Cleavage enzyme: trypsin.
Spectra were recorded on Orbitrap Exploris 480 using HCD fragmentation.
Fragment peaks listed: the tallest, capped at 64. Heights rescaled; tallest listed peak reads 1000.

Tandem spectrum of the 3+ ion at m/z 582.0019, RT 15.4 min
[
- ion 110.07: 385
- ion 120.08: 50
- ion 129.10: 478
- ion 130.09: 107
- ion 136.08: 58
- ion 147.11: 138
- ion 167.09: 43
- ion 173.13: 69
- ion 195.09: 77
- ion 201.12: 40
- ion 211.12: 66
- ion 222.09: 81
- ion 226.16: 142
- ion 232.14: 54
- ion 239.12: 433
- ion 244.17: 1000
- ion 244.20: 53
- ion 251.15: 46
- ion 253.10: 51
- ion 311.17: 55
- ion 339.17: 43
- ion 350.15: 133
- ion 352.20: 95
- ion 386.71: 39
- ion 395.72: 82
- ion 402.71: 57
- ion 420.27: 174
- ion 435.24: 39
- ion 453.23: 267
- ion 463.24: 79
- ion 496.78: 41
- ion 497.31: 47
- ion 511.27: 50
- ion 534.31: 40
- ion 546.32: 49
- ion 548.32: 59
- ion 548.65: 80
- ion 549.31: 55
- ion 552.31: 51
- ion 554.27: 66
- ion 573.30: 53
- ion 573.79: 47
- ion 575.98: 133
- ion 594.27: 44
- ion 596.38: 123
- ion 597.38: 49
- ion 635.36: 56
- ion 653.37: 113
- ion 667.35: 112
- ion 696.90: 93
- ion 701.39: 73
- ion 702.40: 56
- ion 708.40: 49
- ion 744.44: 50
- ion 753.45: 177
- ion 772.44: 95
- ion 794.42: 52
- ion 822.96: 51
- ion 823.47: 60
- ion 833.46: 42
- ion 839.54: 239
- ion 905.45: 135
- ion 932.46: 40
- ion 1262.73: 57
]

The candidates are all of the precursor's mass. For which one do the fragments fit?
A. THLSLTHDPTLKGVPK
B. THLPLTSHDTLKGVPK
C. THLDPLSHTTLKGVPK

Choice A (THLSLTHDPTLKGVPK). Matched b and y ions by option: 15 for A, 7 for B and 8 for C.

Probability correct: 99%
Assignments:
244.17  y_2
129.10  y_1-H2O
239.12  b_2
110.07  imm. H
453.23  b_8++
839.54  y_8
753.45  y_14++
420.27  y_8++
226.16  y_2-H2O
147.11  y_1
905.45  b_8
350.15  internal HDP
596.38  internal PTLKGV
653.37  b_6
130.09  y_1-NH3
352.20  b_3
696.90  y_13++
395.72  b_7++
548.65  y_15+++ 13C
701.39  b_13++
173.13  internal LS-CO
211.12  a_2
548.32  y_15+++
635.36  b_6-H2O
253.10  internal HD
552.31  b_5
744.44  y_14-H2O++
546.32  y_10++
497.31  internal PTLKG
251.15  internal HL
201.12  internal LS
534.31  b_5-H2O
386.71  b_7-H2O++